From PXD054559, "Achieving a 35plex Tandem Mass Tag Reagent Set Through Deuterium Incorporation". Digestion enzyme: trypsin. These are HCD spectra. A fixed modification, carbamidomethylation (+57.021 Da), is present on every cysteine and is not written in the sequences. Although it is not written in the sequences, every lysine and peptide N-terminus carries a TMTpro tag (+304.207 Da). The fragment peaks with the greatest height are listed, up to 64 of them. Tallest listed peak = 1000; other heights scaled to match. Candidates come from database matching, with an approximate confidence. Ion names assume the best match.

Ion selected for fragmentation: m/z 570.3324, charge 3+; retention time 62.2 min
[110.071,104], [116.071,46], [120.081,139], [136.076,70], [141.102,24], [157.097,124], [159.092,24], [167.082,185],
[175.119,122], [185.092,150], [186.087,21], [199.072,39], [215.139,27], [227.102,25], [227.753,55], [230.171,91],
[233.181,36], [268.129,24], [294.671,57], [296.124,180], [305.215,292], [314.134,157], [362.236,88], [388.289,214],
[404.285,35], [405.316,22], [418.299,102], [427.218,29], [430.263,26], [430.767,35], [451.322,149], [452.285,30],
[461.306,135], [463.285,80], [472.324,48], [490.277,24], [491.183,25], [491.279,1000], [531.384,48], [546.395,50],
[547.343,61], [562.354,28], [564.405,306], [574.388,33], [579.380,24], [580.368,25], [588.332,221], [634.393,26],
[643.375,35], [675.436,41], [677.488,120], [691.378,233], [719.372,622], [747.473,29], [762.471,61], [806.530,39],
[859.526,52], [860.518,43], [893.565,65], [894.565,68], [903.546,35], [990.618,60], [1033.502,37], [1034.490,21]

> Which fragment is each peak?
564.405: y2 +KL; 677.488: y3 +L; 806.530: y4 +E; 893.565: y5 +S; 990.618: y6 +P; 362.236: b1 +G; 491.279: b2 +E; 588.332: b3 +P; 719.372: b4 +M; 546.395: y2-H2O; 463.285: a2; 691.378: a4; 157.097: PS-CO internal; 167.082: PS-H2O internal; 185.092: PS internal; 227.102: EP internal; 296.124: PSE-H2O internal; 314.134: PSE internal; 427.218: PSEL internal; 675.436: ELK internal; 762.471: SELK internal; 859.526: PSELK internal; 305.215: tag ion; 894.565: y5 isotope

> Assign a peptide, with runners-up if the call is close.
GEPMPSELKL (firm, 99%)

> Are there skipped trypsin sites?
The missed-cleavage count is 1, with no cut after K9.

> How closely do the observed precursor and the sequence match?
With a calculated m/z of 570.3315, the error comes to +1.6 ppm.